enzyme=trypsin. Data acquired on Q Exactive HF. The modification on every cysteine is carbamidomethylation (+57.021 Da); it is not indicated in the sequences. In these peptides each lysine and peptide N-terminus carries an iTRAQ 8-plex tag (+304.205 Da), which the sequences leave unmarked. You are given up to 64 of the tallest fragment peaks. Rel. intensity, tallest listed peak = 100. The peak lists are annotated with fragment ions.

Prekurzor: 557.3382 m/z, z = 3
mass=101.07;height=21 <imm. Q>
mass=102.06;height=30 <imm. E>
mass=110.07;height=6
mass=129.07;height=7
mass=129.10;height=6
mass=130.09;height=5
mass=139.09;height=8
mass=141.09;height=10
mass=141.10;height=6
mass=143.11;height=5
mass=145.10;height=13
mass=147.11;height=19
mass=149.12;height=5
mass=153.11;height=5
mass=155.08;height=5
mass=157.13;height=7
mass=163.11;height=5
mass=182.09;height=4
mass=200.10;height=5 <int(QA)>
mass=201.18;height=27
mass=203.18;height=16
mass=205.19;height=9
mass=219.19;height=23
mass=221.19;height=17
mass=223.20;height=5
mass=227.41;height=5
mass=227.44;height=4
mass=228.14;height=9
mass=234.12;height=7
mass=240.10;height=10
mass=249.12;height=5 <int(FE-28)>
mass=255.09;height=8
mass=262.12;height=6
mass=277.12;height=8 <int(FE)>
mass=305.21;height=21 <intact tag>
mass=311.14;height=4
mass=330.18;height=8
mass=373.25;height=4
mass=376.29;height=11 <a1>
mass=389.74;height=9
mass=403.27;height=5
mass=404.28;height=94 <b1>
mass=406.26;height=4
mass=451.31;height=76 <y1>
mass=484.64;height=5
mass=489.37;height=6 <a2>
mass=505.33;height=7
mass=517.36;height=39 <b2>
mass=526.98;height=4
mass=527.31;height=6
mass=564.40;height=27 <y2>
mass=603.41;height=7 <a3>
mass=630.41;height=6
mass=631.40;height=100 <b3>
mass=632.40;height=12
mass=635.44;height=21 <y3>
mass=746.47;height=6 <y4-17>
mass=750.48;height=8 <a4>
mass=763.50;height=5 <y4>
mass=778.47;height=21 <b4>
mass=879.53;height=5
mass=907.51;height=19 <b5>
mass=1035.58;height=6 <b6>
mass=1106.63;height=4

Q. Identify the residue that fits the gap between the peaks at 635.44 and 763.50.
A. The distance between the peaks is 128.06, which fits the residue mass of glutamine (Q), 128.06.

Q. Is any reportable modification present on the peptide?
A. The answer is no.

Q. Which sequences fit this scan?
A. VLNFEQAIK
Probability: 99%

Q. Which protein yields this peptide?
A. N-alpha-acetyltransferase 35, NatC auxiliary subunit (NAA35, A0A452EJC1), residues 126 to 134; number of other genes with the same peptide: 4.

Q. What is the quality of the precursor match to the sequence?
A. Referenced to the computed m/z of 557.3414, the error is -5.8 ppm.

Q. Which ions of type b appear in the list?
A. b1, b2, b3, b4, b5 and b6.

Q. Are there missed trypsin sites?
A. Missed cleavages: none.